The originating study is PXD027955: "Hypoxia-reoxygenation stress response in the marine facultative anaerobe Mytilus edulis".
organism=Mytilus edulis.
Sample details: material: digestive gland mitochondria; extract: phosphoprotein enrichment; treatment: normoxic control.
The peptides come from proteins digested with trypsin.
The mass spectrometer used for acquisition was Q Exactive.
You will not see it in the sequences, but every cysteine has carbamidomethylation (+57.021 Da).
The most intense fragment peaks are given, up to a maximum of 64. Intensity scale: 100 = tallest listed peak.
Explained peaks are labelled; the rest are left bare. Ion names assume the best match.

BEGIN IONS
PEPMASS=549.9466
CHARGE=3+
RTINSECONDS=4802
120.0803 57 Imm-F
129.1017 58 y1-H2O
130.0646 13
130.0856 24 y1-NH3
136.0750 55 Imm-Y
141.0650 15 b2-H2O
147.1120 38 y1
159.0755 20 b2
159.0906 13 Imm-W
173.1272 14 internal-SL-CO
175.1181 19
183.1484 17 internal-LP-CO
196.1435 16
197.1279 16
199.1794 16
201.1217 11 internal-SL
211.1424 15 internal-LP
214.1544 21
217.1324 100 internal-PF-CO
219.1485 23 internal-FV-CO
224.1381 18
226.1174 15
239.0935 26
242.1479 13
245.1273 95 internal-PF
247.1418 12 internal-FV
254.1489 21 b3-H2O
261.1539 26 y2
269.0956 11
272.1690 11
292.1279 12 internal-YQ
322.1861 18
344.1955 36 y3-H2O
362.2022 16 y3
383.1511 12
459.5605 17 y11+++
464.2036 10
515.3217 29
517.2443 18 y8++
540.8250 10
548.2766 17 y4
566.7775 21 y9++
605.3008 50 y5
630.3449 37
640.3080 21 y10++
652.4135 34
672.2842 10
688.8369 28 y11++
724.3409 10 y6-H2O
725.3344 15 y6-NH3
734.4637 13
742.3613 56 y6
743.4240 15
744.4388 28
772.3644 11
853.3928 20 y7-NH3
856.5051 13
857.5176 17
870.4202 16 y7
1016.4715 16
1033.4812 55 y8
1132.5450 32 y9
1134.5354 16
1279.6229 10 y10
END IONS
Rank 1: ASLPFVYQHGWTNK (confidence 99%)
Theoretical neutral mass: 1646.8205 Da
Precursor error: -1.5 ppm
Share of listed intensity explained: 69%
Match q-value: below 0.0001
Measured neutral mass: 1646.818 Da